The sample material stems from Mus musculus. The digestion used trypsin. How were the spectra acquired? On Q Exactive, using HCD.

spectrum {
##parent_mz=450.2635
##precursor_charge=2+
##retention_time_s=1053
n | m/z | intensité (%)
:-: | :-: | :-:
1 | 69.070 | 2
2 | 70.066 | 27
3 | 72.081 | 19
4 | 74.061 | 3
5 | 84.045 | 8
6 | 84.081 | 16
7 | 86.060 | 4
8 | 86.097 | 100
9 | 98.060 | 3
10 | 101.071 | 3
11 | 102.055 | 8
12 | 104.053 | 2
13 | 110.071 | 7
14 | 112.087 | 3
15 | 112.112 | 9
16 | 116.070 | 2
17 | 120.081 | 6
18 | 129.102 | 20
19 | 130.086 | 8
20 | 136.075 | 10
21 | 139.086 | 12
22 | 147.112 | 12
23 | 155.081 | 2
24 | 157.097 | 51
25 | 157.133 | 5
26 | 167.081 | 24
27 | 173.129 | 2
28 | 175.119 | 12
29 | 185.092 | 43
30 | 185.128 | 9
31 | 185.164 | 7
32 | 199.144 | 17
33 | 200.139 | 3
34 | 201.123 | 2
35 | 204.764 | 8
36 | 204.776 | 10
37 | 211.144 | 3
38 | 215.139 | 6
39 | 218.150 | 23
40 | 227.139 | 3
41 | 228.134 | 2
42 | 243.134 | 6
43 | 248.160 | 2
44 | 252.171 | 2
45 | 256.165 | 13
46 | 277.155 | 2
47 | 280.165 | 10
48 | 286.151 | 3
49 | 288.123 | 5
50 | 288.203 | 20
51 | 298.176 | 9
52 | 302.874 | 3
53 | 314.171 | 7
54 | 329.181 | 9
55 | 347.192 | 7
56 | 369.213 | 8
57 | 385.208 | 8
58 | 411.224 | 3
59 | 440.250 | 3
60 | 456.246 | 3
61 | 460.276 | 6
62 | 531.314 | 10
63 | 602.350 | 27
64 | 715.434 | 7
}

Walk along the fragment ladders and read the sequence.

The uncharged mass of the precursor at m/z 450.2635 (2+) is 898.512 Da.

y series, C-terminal residue first, counted from water plus a proton (19.018):
y1 147.112: +128.094 = K
y2 218.150: +71.038 = A
y3 347.192: +129.042 = E
y4 460.276: +113.084 = L/I
y5 531.314: +71.038 = A
y6 602.350: +71.036 = A
y7 715.434: +113.084 = L/I
From the last y ion to the intact peptide (MH+): 184.09 = a gap (could be P + S, in either order)

b series, reading in from the N-terminus, initial value a proton (1.007):
b1 98.060: +97.053 = maybe P
b2 185.092: +87.032 = S
b3 298.176: +113.084 = L/I
b4 369.213: +71.037 = A
b5 440.250: +71.037 = A

That gives {97.053}SLAALEAK; these steps do not settle the rest. L is written for L/I.

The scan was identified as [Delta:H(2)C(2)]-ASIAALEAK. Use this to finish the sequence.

Gap 97.053 -> [Delta:H(2)C(2)]-A (97.053)
The peptide's calculated mass is 898.512 Da.

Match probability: 85%
Annotated peaks:
mz,ion
70.066,a1+
84.045,immonium E-H2O
84.081,immonium K-NH3
86.097,immonium L/I
98.060,b1+
102.055,immonium E
129.102,y1-H2O+
130.086,y1-NH3+
147.112,y1+
157.097,a2+
157.133,internal-IA-CO
167.081,b2-H2O+
185.092,b2+
185.128,internal-IA
200.139,y2-H2O+
201.123,y2-NH3+
215.139,internal-LE-CO
218.150,y2+
243.134,internal-LE
256.165,internal-IAA
280.165,b3-H2O+
298.176,b3+
314.171,internal-ALE
329.181,y3-H2O+
347.192,y3+
369.213,b4+
385.208,internal-AALE
440.250,b5+
460.276,y4+
531.314,y5+
602.350,y6+
715.434,y7+